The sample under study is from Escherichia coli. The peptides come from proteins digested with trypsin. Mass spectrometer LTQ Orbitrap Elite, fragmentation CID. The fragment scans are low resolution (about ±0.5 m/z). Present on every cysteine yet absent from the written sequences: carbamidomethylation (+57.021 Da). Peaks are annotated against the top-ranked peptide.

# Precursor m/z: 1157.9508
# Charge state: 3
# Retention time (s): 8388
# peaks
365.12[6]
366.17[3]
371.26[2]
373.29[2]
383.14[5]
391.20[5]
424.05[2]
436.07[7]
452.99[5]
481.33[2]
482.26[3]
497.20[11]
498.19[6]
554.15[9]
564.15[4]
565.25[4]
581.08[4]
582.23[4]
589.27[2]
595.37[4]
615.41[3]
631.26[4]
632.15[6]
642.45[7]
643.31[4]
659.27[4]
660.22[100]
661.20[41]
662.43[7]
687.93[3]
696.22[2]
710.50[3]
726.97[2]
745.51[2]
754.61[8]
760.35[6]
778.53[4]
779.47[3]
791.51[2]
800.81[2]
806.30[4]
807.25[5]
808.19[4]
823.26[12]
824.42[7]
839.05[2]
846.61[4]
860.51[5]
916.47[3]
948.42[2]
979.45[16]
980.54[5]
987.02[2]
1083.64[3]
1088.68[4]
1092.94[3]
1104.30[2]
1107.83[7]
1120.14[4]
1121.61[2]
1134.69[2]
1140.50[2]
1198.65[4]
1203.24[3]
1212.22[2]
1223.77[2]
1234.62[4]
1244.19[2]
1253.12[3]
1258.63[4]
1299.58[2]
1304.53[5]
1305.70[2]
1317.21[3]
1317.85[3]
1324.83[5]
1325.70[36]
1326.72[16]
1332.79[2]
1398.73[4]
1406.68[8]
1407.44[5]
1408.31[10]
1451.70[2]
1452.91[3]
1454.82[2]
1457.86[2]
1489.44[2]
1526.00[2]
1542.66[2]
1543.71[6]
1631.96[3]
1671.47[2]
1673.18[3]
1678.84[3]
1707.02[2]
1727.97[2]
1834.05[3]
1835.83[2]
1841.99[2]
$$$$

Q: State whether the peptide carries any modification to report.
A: Reportable modification: yes; cyclisation to pyroglutamate on the N-terminus.

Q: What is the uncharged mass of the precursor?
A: The m/z less the proton mass (1.00728), all multiplied by 3, is 3470.831 Da.

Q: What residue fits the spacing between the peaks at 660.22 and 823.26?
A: The residue matching the gap of 163.04 is tyrosine (Y), residue mass 163.06.

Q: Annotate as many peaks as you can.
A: 365.12 [b(4)-H2O] | 373.29 [y(3)] | 383.14 [b(4)] | 497.20 [b(5)] | 554.15 [y(10)²⁺] | 660.22 [b(6)] | 661.20 [b(6) iso1] | 754.61 [y(7)] | 806.30 [b(7)-NH3] | 823.26 [b(7)] | 824.42 [b(7) iso1] | 979.45 [y(9)] | 980.54 [y(9) iso1] | 1107.83 [y(10)] | 1120.14 [y(20)²⁺] | 1304.53 [b(12)] | 1325.70 [y(24)²⁺] | 1406.68 [y(25)²⁺] | 1408.31 [b(25)²⁺] | 1451.70 [y(13)] | 1457.86 [b(26)²⁺] | 1841.99 [y(16)]

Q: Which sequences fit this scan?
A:
1) [Gln->pyro-Glu]-QITGNYYPELAALNVENFKTDKPQPVNALLK [confident, 99%]

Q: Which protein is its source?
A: Outer membrane protein TolC (tolC, P02930), residues 206 to 236.